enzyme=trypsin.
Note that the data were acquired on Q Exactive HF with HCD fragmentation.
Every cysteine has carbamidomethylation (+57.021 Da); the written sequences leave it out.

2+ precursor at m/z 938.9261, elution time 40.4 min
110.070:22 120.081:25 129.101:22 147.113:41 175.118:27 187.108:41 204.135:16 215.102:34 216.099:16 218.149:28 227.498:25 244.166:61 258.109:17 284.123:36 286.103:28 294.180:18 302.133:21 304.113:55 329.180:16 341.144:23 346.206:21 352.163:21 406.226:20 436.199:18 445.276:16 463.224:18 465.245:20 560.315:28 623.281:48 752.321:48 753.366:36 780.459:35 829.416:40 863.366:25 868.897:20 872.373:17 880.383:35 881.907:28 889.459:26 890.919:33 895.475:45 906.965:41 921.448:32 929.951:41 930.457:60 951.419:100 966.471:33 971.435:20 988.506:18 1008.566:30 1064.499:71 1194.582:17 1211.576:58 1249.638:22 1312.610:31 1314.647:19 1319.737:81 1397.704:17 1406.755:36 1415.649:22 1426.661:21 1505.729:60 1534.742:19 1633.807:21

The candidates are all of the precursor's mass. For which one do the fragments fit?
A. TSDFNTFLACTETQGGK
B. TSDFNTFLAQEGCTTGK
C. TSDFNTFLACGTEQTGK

B, that is, TSDFNTFLAQEGCTTGK. The b and y ion matches total 9 for A, 12 for B and 9 for C.

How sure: firm
Fragment annotation: 147.113 [y1], 204.135 [y2], 406.226 [y4], 623.281 [y6], 752.321 [y7], 880.383 [y8], 951.419 [y9], 1064.499 [y10], 1211.576 [y11], 1312.610 [y12], 1426.661 [y13], 304.113 [b3], 129.101 [y1-H2O], 187.108 [y2-NH3], 863.366 [y8-NH3], 286.103 [b3-H2O], 120.081 [imm F]
Likely interfering peptide: QTNHFNFVSLEDVQAK (2+, m/z 938.97): 218.149 [y2], 346.206 [y3], 445.276 [y4], 889.459 [y8], 1249.638 [y11]